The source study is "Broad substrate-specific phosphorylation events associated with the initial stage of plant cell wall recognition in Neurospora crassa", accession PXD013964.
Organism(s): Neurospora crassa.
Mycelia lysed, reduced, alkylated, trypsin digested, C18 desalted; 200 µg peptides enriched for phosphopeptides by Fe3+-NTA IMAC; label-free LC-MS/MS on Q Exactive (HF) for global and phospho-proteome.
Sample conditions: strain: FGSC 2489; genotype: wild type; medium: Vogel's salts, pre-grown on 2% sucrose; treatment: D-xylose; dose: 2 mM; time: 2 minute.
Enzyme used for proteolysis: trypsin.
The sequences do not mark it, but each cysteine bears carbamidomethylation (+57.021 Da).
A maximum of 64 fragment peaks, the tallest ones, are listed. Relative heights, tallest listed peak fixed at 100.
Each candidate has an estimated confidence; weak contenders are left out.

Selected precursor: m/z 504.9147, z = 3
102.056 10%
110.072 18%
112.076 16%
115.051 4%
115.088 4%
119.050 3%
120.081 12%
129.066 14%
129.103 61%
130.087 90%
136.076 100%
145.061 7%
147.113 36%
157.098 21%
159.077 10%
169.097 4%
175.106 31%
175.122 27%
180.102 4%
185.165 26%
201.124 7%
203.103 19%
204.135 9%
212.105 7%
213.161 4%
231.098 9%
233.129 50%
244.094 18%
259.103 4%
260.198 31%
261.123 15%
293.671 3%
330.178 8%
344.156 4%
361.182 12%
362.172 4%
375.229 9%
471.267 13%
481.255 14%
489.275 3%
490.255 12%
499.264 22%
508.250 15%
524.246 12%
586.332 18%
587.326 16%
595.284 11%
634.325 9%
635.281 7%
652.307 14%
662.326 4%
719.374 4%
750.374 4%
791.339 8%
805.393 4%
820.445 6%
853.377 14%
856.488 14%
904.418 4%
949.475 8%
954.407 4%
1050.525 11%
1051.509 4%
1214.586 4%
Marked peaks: 102.056 is immonium E | 129.103 is y1-H2O | 130.087 is y1-NH3 | 136.076 is immonium Y | 147.113 is y1 | 175.106 is a2 | 203.103 is b2 | 260.198 is y2 | 362.172 is internal TPY | 375.229 is y3 | 490.255 is y4 | 820.445 is y7 | 949.475 is y8 | 1050.525 is y9
First choice: TTPYTETTKDDLK (prob. 90%)
Mods: none
Elemental formula: C65H105N15O26
Calculated monoisotopic mass: 1511.7355 Da
Precursor mass error: -8.7 ppm
Intensity explained: 44%
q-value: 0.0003
Protein match: Ceramide-binding protein svf-1 (svf-1, Q7RX39)
Organism: Neurospora crassa
Measured neutral mass: 1511.722 Da
Residues the ladder does not order: P3-Y4, T7-K9